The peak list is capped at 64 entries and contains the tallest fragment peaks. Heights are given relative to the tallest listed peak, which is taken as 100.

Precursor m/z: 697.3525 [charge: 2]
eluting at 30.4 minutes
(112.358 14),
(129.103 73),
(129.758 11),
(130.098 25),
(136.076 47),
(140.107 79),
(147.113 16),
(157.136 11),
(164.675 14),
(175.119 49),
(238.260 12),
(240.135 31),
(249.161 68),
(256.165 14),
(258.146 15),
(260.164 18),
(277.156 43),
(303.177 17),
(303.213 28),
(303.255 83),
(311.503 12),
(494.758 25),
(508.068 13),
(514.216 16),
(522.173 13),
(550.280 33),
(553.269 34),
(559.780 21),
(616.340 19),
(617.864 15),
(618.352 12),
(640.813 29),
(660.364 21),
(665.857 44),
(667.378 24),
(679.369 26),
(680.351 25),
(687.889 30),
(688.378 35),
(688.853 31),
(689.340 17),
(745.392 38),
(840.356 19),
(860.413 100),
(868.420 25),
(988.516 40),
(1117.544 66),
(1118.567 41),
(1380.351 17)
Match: IYEKDEEK[+56.0262]QR - fairly high
Modified residues: propionylation on K8
Molecular formula: C60H96N16O22
Theoretical neutral mass: 1392.6885 Da
Precursor mass error: +1.4 ppm
Share of listed intensity explained: 38%
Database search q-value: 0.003
Source protein: Glyoxalase domain-containing protein 4 (GLOD4, Q9HC38)
Neutral mass: 1392.690 Da
Order taken from the database: E7-K8
Fragment matches:
y6	860.413
a2	249.161
y8	1117.544
y1	175.119
Y immonium	136.076
b2	277.156
y7	988.516
y5	745.392
y8-H2O^2	550.280
y9^2	640.813
y7^2	494.758
y4	616.340
y2	303.177

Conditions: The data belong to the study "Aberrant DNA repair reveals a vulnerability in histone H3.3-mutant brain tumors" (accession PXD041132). The sample analysed here came from Homo sapiens. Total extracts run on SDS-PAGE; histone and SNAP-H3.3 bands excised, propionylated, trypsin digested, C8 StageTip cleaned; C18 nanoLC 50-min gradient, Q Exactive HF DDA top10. The proteins had been digested by trypsin. The measurements used Q Exactive HF as the mass spectrometer and HCD for fragmentation.